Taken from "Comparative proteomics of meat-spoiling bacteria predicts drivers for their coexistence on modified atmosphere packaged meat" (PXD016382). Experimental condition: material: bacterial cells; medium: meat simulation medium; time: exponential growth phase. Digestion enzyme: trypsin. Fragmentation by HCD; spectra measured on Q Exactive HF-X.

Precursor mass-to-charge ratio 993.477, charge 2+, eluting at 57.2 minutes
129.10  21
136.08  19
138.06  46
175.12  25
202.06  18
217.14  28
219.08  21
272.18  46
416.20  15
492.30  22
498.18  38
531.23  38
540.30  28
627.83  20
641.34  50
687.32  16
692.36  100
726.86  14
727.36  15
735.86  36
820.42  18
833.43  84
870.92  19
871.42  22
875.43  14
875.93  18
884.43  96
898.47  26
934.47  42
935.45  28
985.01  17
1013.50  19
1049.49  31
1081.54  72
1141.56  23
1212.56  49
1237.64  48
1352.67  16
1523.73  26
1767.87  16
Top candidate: AM(+15.99)PFGNDGVFTPEDFVAR, 90%
Molecular formula: C89H128N22O28S
Explained intensity: 41%
Measured neutral mass: 1984.939 Da
Interpreted peaks: y1 (175.12) | y4 (492.30) | y7 (833.43) | y8 (934.47) | y9 (1081.54) | y11 (1237.64) | y12 (1352.67) | y14 (1523.73) | y16++ (884.43) | b2 (219.08) | y16-H2O++ (875.43) | y16-NH3++ (875.93) | int(PFGN) (416.20) | int(PFGND) (531.23)